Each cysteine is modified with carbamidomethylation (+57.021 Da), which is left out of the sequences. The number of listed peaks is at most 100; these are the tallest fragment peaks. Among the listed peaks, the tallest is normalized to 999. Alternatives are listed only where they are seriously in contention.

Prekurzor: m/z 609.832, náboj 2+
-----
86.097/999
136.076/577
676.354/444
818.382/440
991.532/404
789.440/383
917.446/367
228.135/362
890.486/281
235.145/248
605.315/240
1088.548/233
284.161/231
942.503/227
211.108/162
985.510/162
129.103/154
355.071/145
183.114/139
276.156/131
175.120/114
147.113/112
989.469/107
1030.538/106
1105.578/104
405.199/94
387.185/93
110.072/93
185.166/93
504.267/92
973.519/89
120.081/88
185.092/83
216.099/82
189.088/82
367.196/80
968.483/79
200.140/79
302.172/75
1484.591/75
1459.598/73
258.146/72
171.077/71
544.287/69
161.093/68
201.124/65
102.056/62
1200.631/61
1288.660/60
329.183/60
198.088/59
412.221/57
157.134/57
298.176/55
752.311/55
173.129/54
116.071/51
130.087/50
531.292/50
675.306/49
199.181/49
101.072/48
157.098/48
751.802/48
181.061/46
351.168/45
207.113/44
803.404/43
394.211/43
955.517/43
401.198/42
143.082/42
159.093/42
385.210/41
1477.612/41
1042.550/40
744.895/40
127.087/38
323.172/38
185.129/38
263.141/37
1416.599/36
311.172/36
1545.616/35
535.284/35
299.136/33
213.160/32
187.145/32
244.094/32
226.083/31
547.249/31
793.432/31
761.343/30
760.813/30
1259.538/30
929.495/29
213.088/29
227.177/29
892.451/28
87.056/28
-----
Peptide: LNTTLATVEEK
Certainty: 99%
Runners-up: nothing close
Mods: none | Monoisotopic mass: 1217.6503 Da | Intensity explained: 50% | Organism: Enterobacter cloacae | Neutral mass: 1217.649 Da
Peak annotations:
m/z 147.113: y1
m/z 276.156: y2
m/z 405.199: y3
m/z 504.267: y4
m/z 605.315: y5
m/z 676.354: y6
m/z 789.440: y7
m/z 890.486: y8
m/z 991.532: y9
m/z 1105.578: y10
m/z 228.135: b2
m/z 329.183: b3
m/z 129.103: y1-H2O
m/z 130.087: y1-NH3
m/z 258.146: y2-H2O
m/z 387.185: y3-H2O
m/z 973.519: y9-H2O
m/z 1088.548: y10-NH3
m/z 544.287: y10-H2O++
m/z 211.108: b2-NH3
m/z 311.172: b3-H2O
m/z 412.221: b4-H2O
m/z 200.140: a2
m/z 157.134: int. LA-CO
m/z 173.129: int. TV-CO
m/z 183.114: int. TV-H2O
m/z 185.129: int. LA
m/z 198.088: int. NT-H2O
m/z 201.124: int. TV
m/z 216.099: int. NT
m/z 86.097: Imm-L/I
m/z 87.056: Imm-N
m/z 102.056: Imm-E

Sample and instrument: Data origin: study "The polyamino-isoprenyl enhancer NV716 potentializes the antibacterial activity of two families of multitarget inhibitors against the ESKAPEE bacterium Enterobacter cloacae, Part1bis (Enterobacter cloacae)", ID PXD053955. Organism of origin: Enterobacter cloacae. Experimental condition: strain: ATCC 23355; material: cell lysate; extract: streptavidin enrichment of click-labelled proteins. The digestion used trypsin. These spectra were measured on Q Exactive Plus. Multiply charged fragments may be listed at their singly charged m/z, since the data were charge-deconvoluted.